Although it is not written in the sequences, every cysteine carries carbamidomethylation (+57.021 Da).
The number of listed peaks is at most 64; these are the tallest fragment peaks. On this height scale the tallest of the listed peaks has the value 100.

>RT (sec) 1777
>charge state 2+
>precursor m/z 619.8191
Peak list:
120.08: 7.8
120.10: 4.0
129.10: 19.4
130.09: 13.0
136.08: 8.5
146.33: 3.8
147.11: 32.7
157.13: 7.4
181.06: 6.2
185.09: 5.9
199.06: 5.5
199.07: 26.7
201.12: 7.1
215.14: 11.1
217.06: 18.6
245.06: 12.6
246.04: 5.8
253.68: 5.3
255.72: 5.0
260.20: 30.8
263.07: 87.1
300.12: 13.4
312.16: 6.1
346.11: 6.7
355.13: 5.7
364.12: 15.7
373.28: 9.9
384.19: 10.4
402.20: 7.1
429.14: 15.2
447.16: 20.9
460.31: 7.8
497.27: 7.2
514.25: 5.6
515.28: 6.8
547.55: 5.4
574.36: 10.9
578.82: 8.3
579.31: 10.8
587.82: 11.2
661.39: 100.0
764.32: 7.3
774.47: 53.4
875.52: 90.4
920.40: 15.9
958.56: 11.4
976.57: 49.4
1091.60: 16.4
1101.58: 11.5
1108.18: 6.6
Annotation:
147.11 y1 +K
260.20 y2 +L
373.28 y3 +I
460.31 y4 +S
574.36 y5 +N
661.39 y6 +S
774.47 y7 +I
875.52 y8 +T
976.57 y9 +T
1091.60 y10 +D
263.07 b2 +M(ox)D
364.12 b3 +T
129.10 y1-H2O
130.09 y1-NH3
958.56 y9-H2O
199.07 b2-CH4SO
245.06 b2-H2O
300.12 b3-CH4SO
346.11 b3-H2O
447.16 b4-H2O
514.25 b5-CH4SO
587.82 parent-CH4SO++
201.12 internal IS
215.14 internal TI
402.20 internal ISNS
Top hit: M(ox)DTTISNSILK - firm, 99%
Molecular formula: C51H91N13O20S | Calculated mass: 1237.6224 Da | Explained intensity: 77% | Backbone bonds with an ion: 10 of 10 | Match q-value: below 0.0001 | Protein match: Aldose 1-epimerase (Fjoh_3438, A5FEB3) | Position in protein: 1-11 | Protein's organism: Flavobacterium johnsoniae | Order taken from the database: none

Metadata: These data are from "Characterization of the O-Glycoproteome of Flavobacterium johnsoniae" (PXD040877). Sample source (organism): Flavobacterium johnsoniae UW101. Sample details: strain: UW101; extract: SDS-PAGE gel bands, trypsin digest. For digestion, trypsin was used. Analysis was carried out on Orbitrap Fusion Lumos.